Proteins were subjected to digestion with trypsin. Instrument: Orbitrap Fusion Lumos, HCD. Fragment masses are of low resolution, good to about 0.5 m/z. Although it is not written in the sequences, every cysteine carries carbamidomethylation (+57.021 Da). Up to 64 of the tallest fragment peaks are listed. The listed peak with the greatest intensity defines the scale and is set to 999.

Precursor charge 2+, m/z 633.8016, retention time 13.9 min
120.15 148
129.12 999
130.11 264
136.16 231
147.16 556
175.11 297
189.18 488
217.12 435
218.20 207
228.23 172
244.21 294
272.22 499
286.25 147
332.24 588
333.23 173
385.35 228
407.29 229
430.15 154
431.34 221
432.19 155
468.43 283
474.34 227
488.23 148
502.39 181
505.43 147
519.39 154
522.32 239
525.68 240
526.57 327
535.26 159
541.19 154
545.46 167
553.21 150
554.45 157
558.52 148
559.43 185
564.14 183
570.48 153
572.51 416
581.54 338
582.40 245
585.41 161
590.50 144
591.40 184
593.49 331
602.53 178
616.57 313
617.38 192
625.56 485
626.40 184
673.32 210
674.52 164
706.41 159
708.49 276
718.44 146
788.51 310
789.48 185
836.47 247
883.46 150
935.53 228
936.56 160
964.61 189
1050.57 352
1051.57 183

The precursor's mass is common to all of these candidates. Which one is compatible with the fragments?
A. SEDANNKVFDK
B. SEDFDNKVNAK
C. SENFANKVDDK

The answer is B.

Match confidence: 99%
Annotated peaks:
129.12: y1-H2O
332.24: y3
147.16: y1
189.18: a2
217.12: b2
1050.57: y9
788.51: y7
468.43: y8²⁺ or b8²⁺
836.47: b7
935.53: y8
431.34: y4
673.32: y6
218.20: y2
789.48: y7+i
559.43: y5
1051.57: y9+i
936.56: y8+i
120.15: Imm-F
590.50: y10²⁺